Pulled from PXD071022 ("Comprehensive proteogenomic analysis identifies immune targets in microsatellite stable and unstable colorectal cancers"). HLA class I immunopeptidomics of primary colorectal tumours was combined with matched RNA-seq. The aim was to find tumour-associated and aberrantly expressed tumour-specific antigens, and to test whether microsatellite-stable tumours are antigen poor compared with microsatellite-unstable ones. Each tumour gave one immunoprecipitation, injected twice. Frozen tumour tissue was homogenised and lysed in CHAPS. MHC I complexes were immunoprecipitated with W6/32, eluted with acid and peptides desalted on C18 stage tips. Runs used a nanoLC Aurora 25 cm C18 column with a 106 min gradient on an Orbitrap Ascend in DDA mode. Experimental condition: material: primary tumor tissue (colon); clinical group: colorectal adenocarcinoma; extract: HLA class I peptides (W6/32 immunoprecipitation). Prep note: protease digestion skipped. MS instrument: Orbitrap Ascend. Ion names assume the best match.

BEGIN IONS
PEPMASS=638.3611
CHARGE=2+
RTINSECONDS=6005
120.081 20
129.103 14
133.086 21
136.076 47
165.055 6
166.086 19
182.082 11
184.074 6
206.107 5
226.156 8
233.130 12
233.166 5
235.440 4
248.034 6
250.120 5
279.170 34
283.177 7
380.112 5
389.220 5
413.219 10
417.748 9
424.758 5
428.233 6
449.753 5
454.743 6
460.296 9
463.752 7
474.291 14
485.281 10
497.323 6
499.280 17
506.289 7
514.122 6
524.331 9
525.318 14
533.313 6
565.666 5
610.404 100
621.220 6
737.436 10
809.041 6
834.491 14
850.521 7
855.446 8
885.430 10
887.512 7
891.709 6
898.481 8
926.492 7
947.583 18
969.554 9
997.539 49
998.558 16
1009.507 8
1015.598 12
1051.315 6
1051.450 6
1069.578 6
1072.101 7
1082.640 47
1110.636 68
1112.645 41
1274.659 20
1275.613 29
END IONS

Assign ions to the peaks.
120.081 [immonium F], 136.076 [immonium Y], 166.086 [y1], 233.130 [a2], 279.170 [y2], 389.220 [b3], 499.280 [b8^2+], 887.512 [y7], 898.481 [b7], 969.554 [a8], 997.539 [b8], 1015.598 [y8], 1082.640 [a9], 1110.636 [b9], 1112.645 [y9]

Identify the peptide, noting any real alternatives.
1. YPKFKYAVLF, probability 0.99

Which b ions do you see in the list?
b3, b7, b8 and b9.

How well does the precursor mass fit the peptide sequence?
With a calculated m/z of 638.3604, the error comes to +1.0 ppm.

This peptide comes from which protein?
Signal peptidase complex catalytic subunit SEC11A (SEC11A, P67812), residues 159 to 168.